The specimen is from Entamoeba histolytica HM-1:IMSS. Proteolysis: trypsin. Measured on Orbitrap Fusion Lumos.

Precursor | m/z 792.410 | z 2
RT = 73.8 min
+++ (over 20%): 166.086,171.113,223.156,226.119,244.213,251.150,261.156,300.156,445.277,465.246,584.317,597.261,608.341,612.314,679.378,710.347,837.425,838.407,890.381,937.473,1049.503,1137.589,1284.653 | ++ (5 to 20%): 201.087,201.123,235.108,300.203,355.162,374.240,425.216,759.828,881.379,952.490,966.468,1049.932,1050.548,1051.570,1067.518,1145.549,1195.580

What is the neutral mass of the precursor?
1582.805 Da, calculated as (m/z − 1.00728) × 2.

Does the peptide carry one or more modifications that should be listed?
Nope.

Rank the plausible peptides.
VAEFSLVQLGDYSR
ID confidence: 99%
Competing matches: none found

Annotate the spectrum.
425.22 y3, 597.26 y5, 710.35 y6, 838.41 y7, 937.47 y8, 1050.55 y9, 1137.59 y10, 1284.65 y11, 171.11 b2, 300.16 b3
Looks chimeric with: HIVDFPQETLNEC[Carbamidomethyl]LAYAINK (3+, m/z 792.39): 251.15 b2, 261.16 y2, 374.24 y3, 445.28 y4, 465.25 b4, 608.34 y5, 612.31 b5, 679.38 y6, 837.43 b7, 952.49 y8, 966.47 b8, 1067.52 b9, 1195.58 y10